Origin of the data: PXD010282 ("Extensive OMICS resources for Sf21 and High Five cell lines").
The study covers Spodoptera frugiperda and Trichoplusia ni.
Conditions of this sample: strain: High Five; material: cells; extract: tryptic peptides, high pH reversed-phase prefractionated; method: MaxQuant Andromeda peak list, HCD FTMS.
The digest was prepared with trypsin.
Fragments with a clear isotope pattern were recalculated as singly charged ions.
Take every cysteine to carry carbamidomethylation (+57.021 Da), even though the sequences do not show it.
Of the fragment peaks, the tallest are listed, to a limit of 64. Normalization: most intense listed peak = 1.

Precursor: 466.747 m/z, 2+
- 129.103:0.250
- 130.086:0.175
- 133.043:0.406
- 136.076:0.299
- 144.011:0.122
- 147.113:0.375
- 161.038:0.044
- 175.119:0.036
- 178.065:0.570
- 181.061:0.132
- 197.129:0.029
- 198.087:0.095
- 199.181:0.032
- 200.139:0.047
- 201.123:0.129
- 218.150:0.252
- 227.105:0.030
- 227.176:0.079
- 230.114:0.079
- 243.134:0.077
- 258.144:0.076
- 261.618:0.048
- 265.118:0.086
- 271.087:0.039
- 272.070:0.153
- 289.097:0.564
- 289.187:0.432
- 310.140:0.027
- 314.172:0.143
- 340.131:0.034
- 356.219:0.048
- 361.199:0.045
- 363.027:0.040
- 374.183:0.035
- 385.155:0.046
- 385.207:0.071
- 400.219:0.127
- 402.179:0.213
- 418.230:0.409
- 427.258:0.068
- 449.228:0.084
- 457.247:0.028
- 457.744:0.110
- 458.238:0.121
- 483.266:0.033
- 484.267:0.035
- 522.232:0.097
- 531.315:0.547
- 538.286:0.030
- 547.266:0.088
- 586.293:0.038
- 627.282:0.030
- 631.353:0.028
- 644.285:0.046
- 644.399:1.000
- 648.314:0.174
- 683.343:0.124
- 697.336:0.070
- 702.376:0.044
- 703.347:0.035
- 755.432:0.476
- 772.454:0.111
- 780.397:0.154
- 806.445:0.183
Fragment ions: y1+ +K 147.11; y2+ +A 218.15; y3+ +A 289.19; y4+ +E 418.23; y5+ +L 531.32; y6+ +L 644.40; y7+ +Q 772.45; b2+ +CQ 289.10; b3+ +L 402.18; y1-H2O+ 129.10; y1-NH3+ 130.09; y2-H2O+ 200.14; y2-NH3+ 201.12; y4-H2O+ 400.22; y7-NH3+ 755.43; b2-H2O+ 271.09; b2-NH3+ 272.07; b3-NH3+ 385.16; b5-NH3+ 627.28; b6-H2O+ 697.34; a1+ 133.04; a3+ 374.18; precursor-H2O++ 457.74; precursor-NH3++ 458.24; int(LL-CO) 199.18; int(LL) 227.18; int(LE) 243.13; int(LEA) 314.17; int(LLE) 356.22; int(LEAA) 385.21; int(LLEA) 427.26
Suggested sequence: CQLLEAAK
Confidence: almost certain, 99%
Not ruled out: none found
Mods: only the fixed ones; Theoretical neutral mass: 931.4797 Da; Share of listed intensity explained: 69%; Bond coverage: 7 of 7; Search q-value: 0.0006; Protein: Insulin-degrading enzyme (LOC113505516, A0A7E5WU41); Protein positions: 688-695; Organism: Trichoplusia ni; Observed mass: 931.479 Da